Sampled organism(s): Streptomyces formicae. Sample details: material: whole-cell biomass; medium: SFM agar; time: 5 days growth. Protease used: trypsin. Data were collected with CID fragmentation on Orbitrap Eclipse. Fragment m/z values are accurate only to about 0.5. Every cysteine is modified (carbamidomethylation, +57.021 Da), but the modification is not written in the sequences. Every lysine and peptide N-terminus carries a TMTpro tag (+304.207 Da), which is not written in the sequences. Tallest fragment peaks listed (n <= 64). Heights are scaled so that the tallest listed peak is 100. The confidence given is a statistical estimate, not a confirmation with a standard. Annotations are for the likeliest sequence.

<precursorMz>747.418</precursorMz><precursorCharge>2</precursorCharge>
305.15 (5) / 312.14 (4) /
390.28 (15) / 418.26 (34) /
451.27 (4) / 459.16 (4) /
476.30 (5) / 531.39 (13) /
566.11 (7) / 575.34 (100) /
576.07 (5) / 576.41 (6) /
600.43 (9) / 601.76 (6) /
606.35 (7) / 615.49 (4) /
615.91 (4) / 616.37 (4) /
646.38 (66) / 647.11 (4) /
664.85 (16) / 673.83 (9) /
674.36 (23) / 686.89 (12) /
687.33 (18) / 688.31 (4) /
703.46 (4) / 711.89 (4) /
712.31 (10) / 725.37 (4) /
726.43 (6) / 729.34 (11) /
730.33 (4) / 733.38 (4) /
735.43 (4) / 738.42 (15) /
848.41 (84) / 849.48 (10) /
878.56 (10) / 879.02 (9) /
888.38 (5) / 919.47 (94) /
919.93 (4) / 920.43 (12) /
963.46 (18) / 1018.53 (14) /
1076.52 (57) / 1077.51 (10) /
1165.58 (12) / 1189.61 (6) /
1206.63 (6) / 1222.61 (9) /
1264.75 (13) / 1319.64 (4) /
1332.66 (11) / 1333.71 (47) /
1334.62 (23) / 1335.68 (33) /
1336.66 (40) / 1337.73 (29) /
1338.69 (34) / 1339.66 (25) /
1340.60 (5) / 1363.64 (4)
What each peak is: 476.30 -> y4, 575.34 -> y5, 848.41 -> y8, 963.46 -> y9, 1076.52 -> y10, 418.26 -> b1, 531.39 -> b2, 646.38 -> b3, 733.38 -> b4, 919.47 -> b6, 1018.53 -> b7, 1165.58 -> b8, 1222.61 -> b9, 1319.64 -> b10, 312.14 -> y3-NH3, 459.16 -> y4-NH3, 390.28 -> a1, 738.42 -> precursor-H2O^2+, 849.48 -> y8 iso1, 1077.51 -> y10 iso1
Candidate: ILDSADVFGPR
Assignment confidence: 0.99
Mods: only the fixed ones
Elemental formula: C61[13C]7H109N15[15N]2O20
Calculated mass: 1492.8210 Da
Explained intensity: 53%
Bonds covered: 9 of 10
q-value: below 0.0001
Taxon: Streptomyces formicae
Residues the ladder does not order: A5-D6